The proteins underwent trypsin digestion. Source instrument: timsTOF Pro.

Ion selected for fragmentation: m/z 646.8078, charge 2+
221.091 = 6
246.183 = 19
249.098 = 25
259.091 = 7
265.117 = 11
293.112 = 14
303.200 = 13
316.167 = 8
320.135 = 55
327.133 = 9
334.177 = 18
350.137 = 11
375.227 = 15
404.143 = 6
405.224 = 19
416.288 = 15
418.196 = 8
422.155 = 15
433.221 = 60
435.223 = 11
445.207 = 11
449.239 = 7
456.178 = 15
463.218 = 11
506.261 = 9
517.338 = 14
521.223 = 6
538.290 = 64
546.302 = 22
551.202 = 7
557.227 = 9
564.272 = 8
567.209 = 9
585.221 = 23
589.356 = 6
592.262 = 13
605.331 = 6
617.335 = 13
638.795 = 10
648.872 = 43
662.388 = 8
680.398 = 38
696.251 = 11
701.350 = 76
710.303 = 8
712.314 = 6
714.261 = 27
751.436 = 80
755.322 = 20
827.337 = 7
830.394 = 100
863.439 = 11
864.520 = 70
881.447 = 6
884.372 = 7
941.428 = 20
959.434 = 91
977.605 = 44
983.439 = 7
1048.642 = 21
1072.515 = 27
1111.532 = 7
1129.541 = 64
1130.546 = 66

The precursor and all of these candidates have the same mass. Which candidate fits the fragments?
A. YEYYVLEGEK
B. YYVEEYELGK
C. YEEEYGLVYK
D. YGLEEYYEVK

YGLEEYYEVK, listed as D. Tally of matched b and y ions: 3 for A, 2 for B, 7 for C and 13 for D.

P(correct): 0.99
Assignments: y2 246.183; y3 375.227; y4 538.290; y5 701.350; y6 830.394; y7 959.434; y8 1072.515; y9 1129.541; b2 221.091; b3 334.177; b4 463.218; b5 592.262; b6 755.322; y7-18 941.428; y9-18 1111.532; b3-18 316.167; b4-18 445.207; a4 435.223; internal EEY-18 404.143; internal EEY 422.155; internal EYY 456.178; internal EEYY 585.221; y9 M+1 1130.546